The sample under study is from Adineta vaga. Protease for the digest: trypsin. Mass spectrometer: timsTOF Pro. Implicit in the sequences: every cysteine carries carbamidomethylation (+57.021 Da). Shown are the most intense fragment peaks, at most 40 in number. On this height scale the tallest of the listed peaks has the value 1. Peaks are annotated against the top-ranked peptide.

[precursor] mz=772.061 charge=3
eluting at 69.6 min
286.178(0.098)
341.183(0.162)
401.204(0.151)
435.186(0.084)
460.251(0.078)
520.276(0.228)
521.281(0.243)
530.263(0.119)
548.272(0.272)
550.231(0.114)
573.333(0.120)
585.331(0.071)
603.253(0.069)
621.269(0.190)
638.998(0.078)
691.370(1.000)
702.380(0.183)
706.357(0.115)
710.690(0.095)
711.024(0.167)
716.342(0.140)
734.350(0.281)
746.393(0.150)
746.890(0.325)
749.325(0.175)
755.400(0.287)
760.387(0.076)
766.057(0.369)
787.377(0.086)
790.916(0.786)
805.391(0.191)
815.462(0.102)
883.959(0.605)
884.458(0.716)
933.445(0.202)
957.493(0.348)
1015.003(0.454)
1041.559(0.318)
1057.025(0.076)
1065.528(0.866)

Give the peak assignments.
460.25: y4; 573.33: y5 +I; 702.38: y6 +E; 815.46: y7 +I; 1041.56: y9 +PE; 521.28: y9^2; 585.33: y10^2 +K; 691.37: y12^2 +PD; 755.40: y13^2 +Q; 790.92: y14^2 +A; 883.96: y15^2 +W; 957.49: y16^2 +F; 1015.00: y17^2 +D; 1065.53: y18^2 +T; 710.69: y18^3; 286.18: b3 +ALT; 401.20: b4 +D; 548.27: b5 +F; 734.35: b6 +W; 805.39: b7 +A; 933.45: b8 +Q; 746.39: y13-18^2; 746.89: y13-17^2; 1057.03: y18-17^2; 530.26: b5-18; 716.34: b6-18; 787.38: b7-18; 520.28: a5; 706.36: a6; 766.06: p-18^3; 341.18: internal PDK; 550.23: internal TDFW; 711.02: y18^3 isotope; 884.46: y15^2 isotope

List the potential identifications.
ALTDFWAQPDKPEIEIQQGK, 99%